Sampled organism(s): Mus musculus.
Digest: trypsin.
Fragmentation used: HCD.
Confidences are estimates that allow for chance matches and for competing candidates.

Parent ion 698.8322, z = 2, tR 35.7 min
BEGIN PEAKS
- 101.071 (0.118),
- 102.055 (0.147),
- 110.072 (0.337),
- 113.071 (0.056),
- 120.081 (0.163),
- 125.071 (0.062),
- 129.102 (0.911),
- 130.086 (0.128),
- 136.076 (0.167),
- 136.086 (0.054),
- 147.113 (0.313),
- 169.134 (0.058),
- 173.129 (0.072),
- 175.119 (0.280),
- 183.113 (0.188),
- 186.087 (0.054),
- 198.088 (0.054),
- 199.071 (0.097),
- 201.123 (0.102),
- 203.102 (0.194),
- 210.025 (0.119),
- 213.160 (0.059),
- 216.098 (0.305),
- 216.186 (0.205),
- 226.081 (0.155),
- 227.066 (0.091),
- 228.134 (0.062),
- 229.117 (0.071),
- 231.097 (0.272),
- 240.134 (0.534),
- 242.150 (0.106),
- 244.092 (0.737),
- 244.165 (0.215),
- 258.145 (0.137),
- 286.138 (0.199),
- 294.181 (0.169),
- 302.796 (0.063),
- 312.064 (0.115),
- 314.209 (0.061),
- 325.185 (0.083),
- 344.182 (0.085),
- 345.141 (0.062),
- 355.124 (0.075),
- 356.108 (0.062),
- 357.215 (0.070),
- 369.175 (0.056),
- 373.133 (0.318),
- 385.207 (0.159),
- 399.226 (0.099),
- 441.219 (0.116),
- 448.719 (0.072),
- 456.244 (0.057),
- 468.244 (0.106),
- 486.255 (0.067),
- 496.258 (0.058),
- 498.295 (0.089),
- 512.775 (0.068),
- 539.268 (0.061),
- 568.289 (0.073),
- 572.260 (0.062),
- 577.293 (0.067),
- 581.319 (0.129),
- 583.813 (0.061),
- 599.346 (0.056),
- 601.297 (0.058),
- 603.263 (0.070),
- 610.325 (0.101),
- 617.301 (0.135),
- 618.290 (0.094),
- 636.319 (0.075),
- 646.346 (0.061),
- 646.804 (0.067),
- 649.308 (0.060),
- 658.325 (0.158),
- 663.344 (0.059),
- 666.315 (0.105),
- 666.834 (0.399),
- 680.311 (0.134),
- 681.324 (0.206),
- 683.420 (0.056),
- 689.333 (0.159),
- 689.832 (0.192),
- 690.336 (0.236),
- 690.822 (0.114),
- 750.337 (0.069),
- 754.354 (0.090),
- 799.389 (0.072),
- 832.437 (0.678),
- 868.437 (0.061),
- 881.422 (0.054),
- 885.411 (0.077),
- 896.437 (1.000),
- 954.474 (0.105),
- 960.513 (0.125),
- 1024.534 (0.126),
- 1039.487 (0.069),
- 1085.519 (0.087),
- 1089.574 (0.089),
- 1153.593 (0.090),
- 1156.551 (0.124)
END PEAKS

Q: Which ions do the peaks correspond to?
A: 147.113 is y1 | 294.181 is y2 | 441.219 is y3 | 572.260 is y4 | 799.389 is y6 | 896.437 is y7 | 448.719 is y7²⁺ | 1024.534 is y8 | 512.775 is y8²⁺ | 1153.593 is y9 | 577.293 is y9²⁺ | 244.092 is b2 | 373.133 is b3 | 129.102 is y1-H2O | 130.086 is y1-NH3 | 636.319 is y5-CH4SO | 832.437 is y7-CH4SO | 1089.574 is y9-CH4SO | 568.289 is y9-H2O²⁺ | 226.081 is b2-H2O | 227.066 is b2-NH3 | 355.124 is b3-H2O | 356.108 is b3-NH3 | 1039.487 is b9-CH4SO | 216.098 is a2 | 345.141 is a3 | 666.834 is prec-CH4SO²⁺ | 689.832 is prec-H2O²⁺ | 325.185 is internal PVQ | 603.263 is internal PVQMM[Oxidation] | 750.337 is internal PVQMM[Oxidation]F | 101.071 is Imm-Q | 102.055 is Imm-E | 120.081 is Imm-F | 690.336 is prec-H2O²⁺ isotope

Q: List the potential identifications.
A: NEEKPVQMM[Oxidation]FK [85%]; else NEEKPVQM[Oxidation]MFK [15%]